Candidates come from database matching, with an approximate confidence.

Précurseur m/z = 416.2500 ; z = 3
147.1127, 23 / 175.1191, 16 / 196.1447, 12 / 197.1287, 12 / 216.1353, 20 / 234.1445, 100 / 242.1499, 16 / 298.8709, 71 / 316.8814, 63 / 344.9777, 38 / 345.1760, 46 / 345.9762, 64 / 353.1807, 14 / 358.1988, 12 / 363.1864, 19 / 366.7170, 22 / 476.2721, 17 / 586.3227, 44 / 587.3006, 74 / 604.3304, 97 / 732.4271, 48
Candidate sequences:
  KSSVLKAIDASK (0.90)
Mods: none
Formula: C54H99N15O18
Calculated mass: 1245.7293 Da
Bond coverage: 5 of 11
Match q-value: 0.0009
Species: Equus caballus
Neutral mass: 1245.728 Da
Residues whose order the peaks leave open: K1-S2, S3-L5, A7-A10
Peaks accounted for: 147.1127 -> y1, 234.1445 -> y2, 604.3304 -> y6, 732.4271 -> y7, 366.7170 -> y7^2, 216.1353 -> b2, 586.3227 -> y6-H2O, 587.3006 -> y6-NH3, 358.1988 -> y7-NH3^2

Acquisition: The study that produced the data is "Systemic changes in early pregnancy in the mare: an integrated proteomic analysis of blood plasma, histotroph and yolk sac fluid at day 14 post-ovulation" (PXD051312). The material is from Equus caballus. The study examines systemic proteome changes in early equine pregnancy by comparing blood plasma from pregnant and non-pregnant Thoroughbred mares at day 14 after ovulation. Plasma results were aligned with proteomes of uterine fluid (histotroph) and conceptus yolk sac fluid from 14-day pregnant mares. Plasma lysed in Na2CO3 with inhibitors, sonicated, urea/thiourea denatured, reduced (DTT), alkylated (iodoacetamide), Lys-C/trypsin digested, lipids precipitated with formic acid, desalted; processed in batches of 12; LC-MS/MS on Orbitrap (Exactive Plus / Exploris 480). Digest: trypsin. For these spectra the fragmentation method was HCD.